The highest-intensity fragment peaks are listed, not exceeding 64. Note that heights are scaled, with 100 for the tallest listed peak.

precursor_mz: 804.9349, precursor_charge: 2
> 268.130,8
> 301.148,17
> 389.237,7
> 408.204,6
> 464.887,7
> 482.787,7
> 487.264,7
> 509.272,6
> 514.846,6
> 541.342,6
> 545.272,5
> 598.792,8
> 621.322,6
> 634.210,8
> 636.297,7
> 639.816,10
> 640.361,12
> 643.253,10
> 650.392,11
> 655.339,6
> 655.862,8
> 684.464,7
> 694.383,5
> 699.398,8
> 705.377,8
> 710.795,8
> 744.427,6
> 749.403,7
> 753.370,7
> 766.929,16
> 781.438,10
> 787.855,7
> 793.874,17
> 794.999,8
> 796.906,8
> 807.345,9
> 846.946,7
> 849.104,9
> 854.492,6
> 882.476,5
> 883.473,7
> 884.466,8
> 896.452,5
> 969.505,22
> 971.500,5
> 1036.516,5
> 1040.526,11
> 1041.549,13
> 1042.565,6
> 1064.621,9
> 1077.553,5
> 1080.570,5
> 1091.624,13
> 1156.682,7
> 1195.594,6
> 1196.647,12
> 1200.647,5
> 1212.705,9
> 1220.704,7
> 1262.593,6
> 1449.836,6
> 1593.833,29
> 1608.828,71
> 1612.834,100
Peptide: IADLGVASFK(+86.04)TWSK [very low, 25%]; else IADLGVASFKTWSK(+86.04) [very low, 10%]
Too few site-determining ions to place the modification firmly.
Annotation for the leading candidate: 640.361 -> b7, 882.476 -> y6, 969.505 -> y7, 1040.526 -> y8, 1196.647 -> y10

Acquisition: This sample is of Mus musculus origin. Experimental condition: material: kidney. Proteolytic enzyme: trypsin. Instrument of acquisition: timsTOF Pro. Fragment m/z values are singly charged equivalents where a charge could be assigned, and as recorded otherwise.